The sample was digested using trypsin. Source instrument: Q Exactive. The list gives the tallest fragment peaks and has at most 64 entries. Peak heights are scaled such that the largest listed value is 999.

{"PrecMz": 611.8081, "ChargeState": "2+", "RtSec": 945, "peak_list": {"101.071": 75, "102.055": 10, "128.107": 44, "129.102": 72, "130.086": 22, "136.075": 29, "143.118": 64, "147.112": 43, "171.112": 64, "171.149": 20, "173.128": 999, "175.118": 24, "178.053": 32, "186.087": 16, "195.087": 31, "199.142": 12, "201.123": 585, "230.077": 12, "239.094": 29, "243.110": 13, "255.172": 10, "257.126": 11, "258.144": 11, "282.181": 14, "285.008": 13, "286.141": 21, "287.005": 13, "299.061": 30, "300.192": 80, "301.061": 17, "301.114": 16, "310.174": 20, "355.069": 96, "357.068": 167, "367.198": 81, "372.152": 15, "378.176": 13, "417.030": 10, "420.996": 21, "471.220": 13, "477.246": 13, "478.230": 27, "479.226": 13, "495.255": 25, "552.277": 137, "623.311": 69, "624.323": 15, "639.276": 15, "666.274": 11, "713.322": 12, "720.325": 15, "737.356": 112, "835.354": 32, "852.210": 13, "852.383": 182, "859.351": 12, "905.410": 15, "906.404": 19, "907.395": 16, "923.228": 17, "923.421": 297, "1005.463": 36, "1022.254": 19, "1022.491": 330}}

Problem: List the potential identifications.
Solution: TVVADNAGQGYK
Posterior probability: 99%

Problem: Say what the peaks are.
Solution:
imm(Q): 101.071
y1-H2O: 129.102
y1-NH3: 130.086
imm(Y): 136.075
int. VA-CO: 143.118
y1: 147.112
int. VA: 171.112
int. VV-CO: 171.149
a2: 173.128
int. NA: 186.087
int. VV: 199.142
b2: 201.123
int. DN: 230.077
int. NAG: 243.110
int. AGQ: 257.126
b3-H2O: 282.181
int. VAD: 286.141
b3: 300.192
int. ADN: 301.114
y2: 310.174
y3: 367.198
int. ADNA: 372.152
y4-H2O: 477.246
y4-NH3: 478.230
y4: 495.255
y5: 552.277
y6: 623.311
y7-NH3: 720.325
y7: 737.356
y8-NH3: 835.354
y8: 852.383
y9-H2O: 905.410
y9: 923.421
y10-NH3: 1005.463
y10: 1022.491

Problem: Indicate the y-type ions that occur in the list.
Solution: y1, y2, y3, y4, y5, y6, y7, y8, y9 and y10.

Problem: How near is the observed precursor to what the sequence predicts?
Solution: Theoretical m/z 611.8068; mass error +2.2 ppm.